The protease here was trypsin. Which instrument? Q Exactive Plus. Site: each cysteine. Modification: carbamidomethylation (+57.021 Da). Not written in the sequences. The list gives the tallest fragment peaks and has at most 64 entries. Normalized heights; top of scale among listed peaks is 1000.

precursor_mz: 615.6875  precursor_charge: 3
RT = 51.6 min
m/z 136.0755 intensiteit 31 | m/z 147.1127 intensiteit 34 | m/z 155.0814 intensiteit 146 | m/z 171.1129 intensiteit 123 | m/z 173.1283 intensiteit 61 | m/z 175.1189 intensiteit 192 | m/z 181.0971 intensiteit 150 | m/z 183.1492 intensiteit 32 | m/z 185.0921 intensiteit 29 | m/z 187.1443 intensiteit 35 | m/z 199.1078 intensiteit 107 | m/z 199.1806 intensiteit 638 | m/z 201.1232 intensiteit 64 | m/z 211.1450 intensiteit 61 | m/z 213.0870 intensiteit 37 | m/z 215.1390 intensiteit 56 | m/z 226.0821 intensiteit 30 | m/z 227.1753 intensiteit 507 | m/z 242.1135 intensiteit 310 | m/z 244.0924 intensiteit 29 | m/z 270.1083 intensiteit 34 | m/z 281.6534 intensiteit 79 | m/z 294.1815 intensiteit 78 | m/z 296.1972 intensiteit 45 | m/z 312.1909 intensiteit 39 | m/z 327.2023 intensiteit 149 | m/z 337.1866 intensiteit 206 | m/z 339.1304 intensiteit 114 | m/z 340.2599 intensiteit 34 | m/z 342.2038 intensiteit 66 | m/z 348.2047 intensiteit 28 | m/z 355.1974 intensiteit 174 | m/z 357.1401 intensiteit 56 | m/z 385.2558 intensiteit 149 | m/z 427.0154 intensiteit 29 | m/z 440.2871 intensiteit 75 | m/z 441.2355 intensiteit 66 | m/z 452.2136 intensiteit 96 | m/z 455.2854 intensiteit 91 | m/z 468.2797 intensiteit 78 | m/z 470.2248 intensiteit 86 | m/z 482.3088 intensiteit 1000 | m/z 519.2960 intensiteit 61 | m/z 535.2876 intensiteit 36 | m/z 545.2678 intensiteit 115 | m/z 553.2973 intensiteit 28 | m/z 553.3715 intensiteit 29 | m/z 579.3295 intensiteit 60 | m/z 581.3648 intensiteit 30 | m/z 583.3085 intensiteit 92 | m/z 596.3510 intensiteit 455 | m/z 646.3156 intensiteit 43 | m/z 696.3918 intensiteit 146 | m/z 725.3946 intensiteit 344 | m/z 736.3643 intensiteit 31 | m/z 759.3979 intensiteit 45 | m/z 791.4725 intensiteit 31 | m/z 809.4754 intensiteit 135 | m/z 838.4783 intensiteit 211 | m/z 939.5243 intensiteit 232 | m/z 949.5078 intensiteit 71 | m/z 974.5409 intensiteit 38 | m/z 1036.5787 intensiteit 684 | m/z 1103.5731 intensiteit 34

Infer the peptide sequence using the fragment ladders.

Precursor m/z 615.6875 at 3+ works out to 1844.041 Da neutral mass.

y series (read from the C-terminus; start 19.018, water plus a proton):
y1 175.1189: +156.1011 = R
y3 385.2558: +210.1369 = perhaps L/I + P (order unknown)
y4 482.3088: +97.0530 = P
y5 596.3510: +114.0422 = N
y6 725.3946: +129.0436 = E
y7 838.4783: +113.0837 = L/I
y8 939.5243: +101.0460 = T
y9 1036.5787: +97.0544 = P
MH+ exceeds the last y ion by 808.47, corresponding to a gap (residues unknown)

b series, reading in from the N-terminus, initial value a proton (1.007):
b2 227.1753: +226.1680 = maybe L/I + L/I
b3 340.2599: +113.0846 = L/I
b4 455.2854: +115.0255 = D
b ion 696.3918: +241.1064 = a gap (residues unknown)
b ion 809.4754: +113.0836 = L/I

That gives {226.1680}LD{241.1064}LPTLENP{210.1369}R; these steps do not settle the rest. I and L are not distinguished.

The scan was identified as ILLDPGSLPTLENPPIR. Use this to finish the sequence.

- IL: calculated 226.168, observed 226.1680
- PGS: calculated 241.106, observed 241.1064
- PI: calculated 210.137, observed 210.1369
The whole peptide comes to 1844.041 Da, against 1844.041 measured.

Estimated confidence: firm, 99%
Assignments:
155.0814	int. PG
171.1129	int. PT-28
173.1283	int. SL-28
175.1189	y(1)
181.0971	int. PT-18
183.1492	int. LP-28
185.0921	int. DP-28
187.1443	int. TL-28
199.1078	int. PT
199.1806	a(2)
201.1232	int. SL
211.1450	int. LP
213.0870	int. DP
215.1390	int. TL
226.0821	int. EN-18
227.1753	b(2)
242.1135	int. PGS
244.0924	int. EN
270.1083	int. DPG
294.1815	int. LPT-18
312.1909	int. LPT
340.2599	b(3)
342.2038	int. LLD
355.1974	int. PGSL
357.1401	int. DPGS
385.2558	y(3)
441.2355	int. PTLE
455.2854	b(4)
482.3088	y(4)
553.2973	int. PGSLPT
579.3295	y(5)-17
596.3510	y(5)
696.3918	b(7)
725.3946	y(6)
791.4725	b(8)-18
809.4754	b(8)
838.4783	y(7)
939.5243	y(8)
1036.5787	y(9)